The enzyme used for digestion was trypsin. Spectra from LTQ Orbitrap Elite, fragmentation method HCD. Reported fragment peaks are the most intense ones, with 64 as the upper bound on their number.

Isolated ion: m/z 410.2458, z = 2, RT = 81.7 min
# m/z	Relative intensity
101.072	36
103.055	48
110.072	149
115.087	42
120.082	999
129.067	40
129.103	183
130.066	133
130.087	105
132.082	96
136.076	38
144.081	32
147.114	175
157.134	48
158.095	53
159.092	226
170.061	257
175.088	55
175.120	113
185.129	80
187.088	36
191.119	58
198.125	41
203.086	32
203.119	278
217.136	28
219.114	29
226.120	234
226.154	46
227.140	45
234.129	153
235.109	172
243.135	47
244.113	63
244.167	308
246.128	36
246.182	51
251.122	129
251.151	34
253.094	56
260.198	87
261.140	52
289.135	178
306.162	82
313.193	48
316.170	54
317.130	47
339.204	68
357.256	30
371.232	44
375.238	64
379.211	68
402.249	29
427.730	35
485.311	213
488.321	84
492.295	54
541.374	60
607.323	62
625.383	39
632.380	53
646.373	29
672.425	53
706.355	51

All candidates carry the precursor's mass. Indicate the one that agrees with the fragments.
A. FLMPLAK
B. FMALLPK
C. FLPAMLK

Final answer: B, FMALLPK.

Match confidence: highly likely, 95%
Labelled peaks:
y1 147.114
y2 244.167
y3 357.256
y5 541.374
y1-H2O 129.103
y1-NH3 130.087
y2-H2O 226.154
y2-NH3 227.140
a2 251.122
internal MAL 316.170
immonium F 120.082